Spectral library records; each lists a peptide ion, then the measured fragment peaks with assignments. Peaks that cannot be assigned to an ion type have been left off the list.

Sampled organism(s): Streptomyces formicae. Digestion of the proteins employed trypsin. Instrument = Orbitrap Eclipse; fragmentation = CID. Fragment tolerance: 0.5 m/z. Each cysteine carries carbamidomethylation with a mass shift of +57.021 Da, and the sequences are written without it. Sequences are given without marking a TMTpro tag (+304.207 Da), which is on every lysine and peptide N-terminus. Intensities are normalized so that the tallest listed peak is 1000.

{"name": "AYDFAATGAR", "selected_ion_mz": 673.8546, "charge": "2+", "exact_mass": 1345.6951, "x": [376.22, 654.23, 664.85, 693.38, 801.33, 808.22, 943.45, 971.46, 1172.57], "height": [175, 973, 825, 1000, 118, 148, 205, 368, 184], "ann": ["b1", "b3", "precursor-H2O^2", "y7", "b4", "y8", "b6", "y9", "b9"]}
Posterior probability: 99%